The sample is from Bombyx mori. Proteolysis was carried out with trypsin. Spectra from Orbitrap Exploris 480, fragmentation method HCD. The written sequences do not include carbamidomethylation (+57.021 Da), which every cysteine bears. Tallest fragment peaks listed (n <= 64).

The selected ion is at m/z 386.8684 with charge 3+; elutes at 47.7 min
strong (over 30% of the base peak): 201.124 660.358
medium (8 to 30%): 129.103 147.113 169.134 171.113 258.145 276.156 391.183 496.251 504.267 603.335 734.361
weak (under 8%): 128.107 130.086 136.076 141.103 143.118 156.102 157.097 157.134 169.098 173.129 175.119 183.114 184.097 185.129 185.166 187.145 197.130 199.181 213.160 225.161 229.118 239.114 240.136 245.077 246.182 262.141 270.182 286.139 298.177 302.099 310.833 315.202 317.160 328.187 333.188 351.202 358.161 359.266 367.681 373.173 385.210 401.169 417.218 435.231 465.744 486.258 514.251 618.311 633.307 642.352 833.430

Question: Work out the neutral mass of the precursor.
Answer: (m/z − 1.00728) × 3 = 1157.583 Da.

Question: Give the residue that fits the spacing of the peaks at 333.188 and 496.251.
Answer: Observed 163.063, residue mass 163.063, matched to tyrosine (Y).

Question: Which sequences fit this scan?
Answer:
1) DLPVTHYSAR, secure

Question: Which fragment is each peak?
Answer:
136.08 imm(Y)
175.12 y1
201.12 a2
229.12 b2
298.18 a3
310.83 y8^3
317.16 y5^2
333.19 y3
367.68 y6^2
417.22 y7^2
465.74 y8^2
496.25 y4
633.31 y5
734.36 y6
833.43 y7